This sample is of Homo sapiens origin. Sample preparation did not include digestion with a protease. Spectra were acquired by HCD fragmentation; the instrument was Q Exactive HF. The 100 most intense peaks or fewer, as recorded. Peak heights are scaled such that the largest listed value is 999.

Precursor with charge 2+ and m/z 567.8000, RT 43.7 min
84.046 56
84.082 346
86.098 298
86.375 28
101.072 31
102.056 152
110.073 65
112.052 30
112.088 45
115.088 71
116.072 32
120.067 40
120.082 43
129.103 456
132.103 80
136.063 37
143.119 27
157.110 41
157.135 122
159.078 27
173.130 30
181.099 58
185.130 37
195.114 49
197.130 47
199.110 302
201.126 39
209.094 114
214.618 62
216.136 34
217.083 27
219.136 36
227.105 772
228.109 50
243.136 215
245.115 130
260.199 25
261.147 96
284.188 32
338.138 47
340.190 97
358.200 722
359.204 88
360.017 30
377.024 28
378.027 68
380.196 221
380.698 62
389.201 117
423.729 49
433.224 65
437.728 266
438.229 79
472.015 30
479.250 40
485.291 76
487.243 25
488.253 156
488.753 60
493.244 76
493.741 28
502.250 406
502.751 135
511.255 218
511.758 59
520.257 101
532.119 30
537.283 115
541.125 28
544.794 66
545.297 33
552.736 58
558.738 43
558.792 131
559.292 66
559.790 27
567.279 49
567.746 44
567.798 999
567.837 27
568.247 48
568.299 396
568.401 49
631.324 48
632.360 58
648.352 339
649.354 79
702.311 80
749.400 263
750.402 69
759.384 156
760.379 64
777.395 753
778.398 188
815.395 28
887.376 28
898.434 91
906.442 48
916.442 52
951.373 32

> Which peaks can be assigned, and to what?
567.798 precursor²⁺ | 227.105 int(EP) | 777.395 b6 | 358.200 y3 | 502.250 b8²⁺ | 568.299 precursor²⁺ iso1 | 84.082 K-NH3 immonium | 648.352 b5 | 199.110 int(EP-CO) | 86.098 L/I immonium | 437.728 b7²⁺ | 749.400 a6 | 380.196 b6-H2O²⁺ | 243.136 y2-H2O | 778.398 b6 iso1 | 759.384 b6-H2O | 102.056 E immonium | 502.751 b8²⁺ iso1 | 558.792 precursor-H2O²⁺ | 389.201 b6²⁺ | 209.094 int(EP-H2O) | 520.257 b4 | 340.190 y3-H2O | 261.147 y2 | 359.204 y3 iso1 | 132.103 y1 | 438.229 b7²⁺ iso1 | 649.354 b5 iso1 | 493.244 b8-H2O²⁺ | 750.402 a6 iso1 | 559.292 precursor-H2O²⁺ iso1 | 433.224 b3 | 760.379 b6-H2O iso1 | 380.698 b6-H2O²⁺ iso1 | 84.046 E-H2O immonium | 228.109 int(EP) iso1 | 631.324 b5-NH3 | 112.088 R-NH3 immonium | 120.082 F immonium | 216.136 int(SK) | 493.741 b8-H2O²⁺ iso1 | 559.790 precursor-H2O²⁺ iso2 | 487.243 y4

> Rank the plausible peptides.
REFSKEPEL - almost certain

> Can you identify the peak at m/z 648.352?
The ion at m/z 648.352 is b5, corresponding to the first 5 residues (REFSK), charge 1+.